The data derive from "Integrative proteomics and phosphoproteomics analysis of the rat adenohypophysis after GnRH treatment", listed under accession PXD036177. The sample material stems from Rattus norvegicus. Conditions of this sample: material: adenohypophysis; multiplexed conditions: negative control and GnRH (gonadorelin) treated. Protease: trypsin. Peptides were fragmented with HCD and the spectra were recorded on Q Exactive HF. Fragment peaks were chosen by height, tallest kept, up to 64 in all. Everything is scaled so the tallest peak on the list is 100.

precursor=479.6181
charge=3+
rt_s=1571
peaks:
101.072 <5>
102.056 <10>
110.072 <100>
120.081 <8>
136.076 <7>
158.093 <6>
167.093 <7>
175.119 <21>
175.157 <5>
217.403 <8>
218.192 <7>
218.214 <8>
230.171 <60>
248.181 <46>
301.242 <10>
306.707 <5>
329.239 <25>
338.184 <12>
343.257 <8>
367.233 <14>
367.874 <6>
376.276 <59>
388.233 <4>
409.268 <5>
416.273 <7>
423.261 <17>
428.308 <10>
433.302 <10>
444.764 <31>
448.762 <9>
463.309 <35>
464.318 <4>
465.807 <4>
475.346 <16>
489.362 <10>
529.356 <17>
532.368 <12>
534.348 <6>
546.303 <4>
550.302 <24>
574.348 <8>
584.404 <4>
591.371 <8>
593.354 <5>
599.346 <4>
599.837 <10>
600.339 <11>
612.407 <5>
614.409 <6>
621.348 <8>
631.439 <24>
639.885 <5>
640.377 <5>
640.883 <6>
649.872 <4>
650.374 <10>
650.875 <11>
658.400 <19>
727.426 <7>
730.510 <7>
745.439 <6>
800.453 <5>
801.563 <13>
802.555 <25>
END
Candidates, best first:
1. [TMT6plex]-VSLESTQSK[TMT6plex] (confident, 99%)
Modified residues: a TMT 6/10/11-plex tag on the N-terminus and a TMT 6/10/11-plex tag on K9 | Formula: C56[13C]8H111N13[15N]2O21 | Mass error: +2.5 ppm | Intensity explained: 31% | From protein: Nesprin-2 (Syne2, A0A8I5ZNW6) | Residues: 4610-4618 | Protein's organism: Rattus norvegicus | Order taken from the database: none
Interpreted peaks: immonium Q at 101.072; immonium E at 102.056; cleaved tag at 230.171; a1 at 301.242; b1 at 329.239; y1 at 376.276; b2 at 416.273; y2 at 463.309; b3 at 529.356; y3-NH3 at 574.348; y3 at 591.371; b4 at 658.400; b5-H2O at 727.426; b5 at 745.439